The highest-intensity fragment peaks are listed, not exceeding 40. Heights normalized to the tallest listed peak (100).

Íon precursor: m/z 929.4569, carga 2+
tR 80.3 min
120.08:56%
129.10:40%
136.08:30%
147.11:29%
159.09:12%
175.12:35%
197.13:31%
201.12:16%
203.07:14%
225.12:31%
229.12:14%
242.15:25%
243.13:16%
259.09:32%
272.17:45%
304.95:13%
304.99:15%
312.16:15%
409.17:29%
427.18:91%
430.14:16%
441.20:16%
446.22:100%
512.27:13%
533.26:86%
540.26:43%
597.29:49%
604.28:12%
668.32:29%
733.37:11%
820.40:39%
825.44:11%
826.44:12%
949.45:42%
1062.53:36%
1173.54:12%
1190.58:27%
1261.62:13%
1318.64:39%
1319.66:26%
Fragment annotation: 446.22 is y4, 427.18 is b4, 533.26 is y5, 597.29 is b6, 540.26 is b5, 949.45 is y9, 129.10 is y1-H2O, 820.40 is y8, 1318.64 is y13, 1062.53 is y10, 197.13 is a2, 225.12 is b2, 668.32 is b7, 147.11 is y1, 409.17 is b4-H2O, 1190.58 is y11, 242.15 is QL internal, 243.13 is LE internal, 201.12 is LS internal, 312.16 is b3, 203.07 is SD internal, 229.12 is DL internal, 512.27 is a5, 1261.62 is y12, 733.37 is y7
Ranking:
1. [-17.0265]-QLSDLGAQLESSISPSDK - very strong
Modified residues: cyclisation to pyroglutamate on the N-terminus; Elemental formula: C78H128N20O32; Explained intensity: 72%; Cleavages seen: 13 of 17; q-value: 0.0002; Protein: Golgin subfamily A member 4 (Golga4, Q91VW5); Stretches of unproven order: Q1-L2, S12-I13, P15-D17

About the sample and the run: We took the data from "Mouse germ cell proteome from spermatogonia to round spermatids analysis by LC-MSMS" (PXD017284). The sample was sourced from Mus musculus. The protease used was trypsin. Instrument = Q Exactive HF; fragmentation = HCD.